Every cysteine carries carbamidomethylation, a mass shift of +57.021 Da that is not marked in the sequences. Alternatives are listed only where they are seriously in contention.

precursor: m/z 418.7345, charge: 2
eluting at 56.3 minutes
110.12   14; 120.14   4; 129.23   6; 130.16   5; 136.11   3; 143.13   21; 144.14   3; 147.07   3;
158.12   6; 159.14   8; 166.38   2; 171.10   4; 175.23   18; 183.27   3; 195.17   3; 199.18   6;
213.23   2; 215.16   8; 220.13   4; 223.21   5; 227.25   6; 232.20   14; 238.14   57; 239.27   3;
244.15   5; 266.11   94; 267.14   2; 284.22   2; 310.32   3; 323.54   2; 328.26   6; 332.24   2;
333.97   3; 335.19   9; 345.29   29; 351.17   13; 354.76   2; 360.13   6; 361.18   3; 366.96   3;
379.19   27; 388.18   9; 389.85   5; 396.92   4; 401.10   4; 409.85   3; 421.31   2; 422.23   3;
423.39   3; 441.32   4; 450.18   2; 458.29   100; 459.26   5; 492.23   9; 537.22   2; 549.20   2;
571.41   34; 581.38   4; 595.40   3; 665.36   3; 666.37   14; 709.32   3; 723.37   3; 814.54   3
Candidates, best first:
1) TATAIFGR, 60%
Assigned peaks: 458.29 (b5) | 345.29 (b4) | 379.19 (y3) | 175.23 (y1) | 232.20 (y2) | 492.23 (y4) | 215.16 (y2-17) | 158.12 (y1-17) | 459.26 (b5 M+1) | 120.14 (immonium F)

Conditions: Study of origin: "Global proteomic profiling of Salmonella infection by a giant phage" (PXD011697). The study asks whether mass spectrometry can characterise the proteome of the giant Salmonella phage SPN3US during liquid infection of Salmonella Typhimurium. Cultures were infected with phage or mock-infected with buffer and sampled at several time points after infection. Whole-cell proteins were separated by SDS-PAGE and each lane was cut into slices for LC-MS/MS. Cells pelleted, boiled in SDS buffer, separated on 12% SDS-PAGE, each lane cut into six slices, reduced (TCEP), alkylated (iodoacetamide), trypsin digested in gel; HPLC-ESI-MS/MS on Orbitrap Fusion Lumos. Sample details: organism: Salmonella enterica serovar Typhimurium; material: cells; medium: M9CA medium with glucose. Proteins were proteolysed with trypsin. MS/MS acquired on Orbitrap Fusion Lumos. MS2 resolution: low (0.5 m/z tolerance).